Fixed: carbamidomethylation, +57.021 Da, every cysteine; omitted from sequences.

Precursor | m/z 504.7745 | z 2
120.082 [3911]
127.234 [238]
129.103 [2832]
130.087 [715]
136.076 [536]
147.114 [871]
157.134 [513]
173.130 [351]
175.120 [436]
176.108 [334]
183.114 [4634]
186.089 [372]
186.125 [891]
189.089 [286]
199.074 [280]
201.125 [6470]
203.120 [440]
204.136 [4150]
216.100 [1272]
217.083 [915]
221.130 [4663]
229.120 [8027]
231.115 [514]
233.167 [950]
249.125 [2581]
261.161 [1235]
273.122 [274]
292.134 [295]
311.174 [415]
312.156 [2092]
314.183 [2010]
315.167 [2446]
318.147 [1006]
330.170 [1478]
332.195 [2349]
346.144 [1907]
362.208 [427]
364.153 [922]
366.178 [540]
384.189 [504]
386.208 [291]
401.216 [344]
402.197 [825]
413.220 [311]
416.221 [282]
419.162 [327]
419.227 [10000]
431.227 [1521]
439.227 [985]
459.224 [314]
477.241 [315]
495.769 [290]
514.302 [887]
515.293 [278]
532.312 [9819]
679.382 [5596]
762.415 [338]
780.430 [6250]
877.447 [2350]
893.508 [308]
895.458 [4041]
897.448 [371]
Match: LDTFLSQGK (0.99)
Mods: none; Molecular formula: C45H73N11O15; Calculated monoisotopic mass: 1007.5288 Da; Precursor error: +5.6 ppm; Cleavages seen: 8 of 8; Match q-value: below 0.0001; Stretches of unproven order: none
Peak identities:
- y4, 419.227
- y5, 532.312
- b2, 229.120
- a2, 201.125
- y7, 780.430
- y6, 679.382
- internal TF-CO, 221.130
- y2, 204.136
- y8, 895.458
- F immonium, 120.082
- y1-H2O, 129.103
- internal TF, 249.125
- y3-NH3, 315.167
- y8-H2O, 877.447
- y3, 332.195
- b3-H2O, 312.156
- y3-H2O, 314.183
- internal DTF-H2O, 346.144
- b3, 330.170
- internal SQ, 216.100
- internal FL, 261.161
- y8-H2O^2+, 439.227
- internal FL-CO, 233.167
- internal DTF, 364.153
- internal DT, 217.083
- y2-H2O, 186.125
- y5-H2O, 514.302
- y1, 147.114
- y4-NH3, 402.197
- y1-NH3, 130.087
- internal TF-H2O, 231.115
- internal TFL, 362.208
- internal QG, 186.089
- y4-H2O, 401.216
- y7-H2O, 762.415
- b4, 477.241
- b4-H2O, 459.224
- internal LSQG, 386.208
- p-H2O^2+, 495.769
- internal DT-CO, 189.089
- internal DT-H2O, 199.074
- internal SQG, 273.122

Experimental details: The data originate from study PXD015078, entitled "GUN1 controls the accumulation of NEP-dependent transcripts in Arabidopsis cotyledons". Derived from Arabidopsis thaliana. Sample details: strain: Col-0; genotype: wild type; material: seedlings (cotyledons); treatment: lincomycin; time: 6 days after sowing; extract: soluble protein fraction. Cleaved with trypsin. The data come from Q Exactive.